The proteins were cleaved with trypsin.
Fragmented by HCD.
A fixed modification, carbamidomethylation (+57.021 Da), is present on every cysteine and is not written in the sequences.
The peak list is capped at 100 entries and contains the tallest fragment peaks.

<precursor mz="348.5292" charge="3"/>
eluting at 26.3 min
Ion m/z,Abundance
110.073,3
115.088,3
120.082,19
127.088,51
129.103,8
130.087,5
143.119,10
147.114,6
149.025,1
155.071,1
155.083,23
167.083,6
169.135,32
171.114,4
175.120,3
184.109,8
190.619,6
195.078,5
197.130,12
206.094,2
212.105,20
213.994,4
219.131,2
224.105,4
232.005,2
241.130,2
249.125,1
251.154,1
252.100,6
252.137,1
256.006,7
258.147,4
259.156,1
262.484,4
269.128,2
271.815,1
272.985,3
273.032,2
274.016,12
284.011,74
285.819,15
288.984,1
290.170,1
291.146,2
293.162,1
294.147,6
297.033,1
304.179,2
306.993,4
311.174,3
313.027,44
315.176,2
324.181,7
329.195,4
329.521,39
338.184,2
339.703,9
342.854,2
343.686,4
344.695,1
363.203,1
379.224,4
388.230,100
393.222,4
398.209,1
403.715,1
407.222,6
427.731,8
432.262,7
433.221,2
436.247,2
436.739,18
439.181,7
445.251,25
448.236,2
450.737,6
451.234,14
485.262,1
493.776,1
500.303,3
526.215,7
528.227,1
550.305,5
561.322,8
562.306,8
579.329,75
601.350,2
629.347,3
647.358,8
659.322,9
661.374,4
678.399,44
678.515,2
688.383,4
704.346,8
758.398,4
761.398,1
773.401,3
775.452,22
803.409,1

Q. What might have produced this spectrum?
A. GPNPVFREK
Confidence: 99%

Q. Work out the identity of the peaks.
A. y1 = 147.114 | y3 = 432.262 | y4 = 579.329 | y4^2 = 290.170 | y5 = 678.399 | y5^2 = 339.703 | y6 = 775.452 | y6^2 = 388.230 | y6^3 = 259.156 | y7^2 = 445.251 | y8^2 = 493.776 | y8^3 = 329.521 | b2 = 155.083 | b3 = 269.128 | y1-H2O = 129.103 | y1-NH3 = 130.087 | y2-H2O = 258.147 | y4-H2O = 561.322 | y4-NH3 = 562.306 | y5-NH3 = 661.374 | y6-H2O^2 = 379.224 | y7-H2O^2 = 436.247 | y7-NH3^2 = 436.739 | y8-NH3^2 = 485.262 | b3-NH3 = 252.100 | a2 = 127.088 | a3 = 241.130 | p-NH3^3 = 342.854 | internal-PV-CO = 169.135 | internal-PN-CO = 184.109 | internal-PV = 197.130 | internal-PN = 212.105 | internal-FR = 304.179 | internal-NPV = 311.174 | internal-FRE = 433.221 | internal-PVFR = 500.303 | internal-PVFRE = 629.347 | Imm-F = 120.082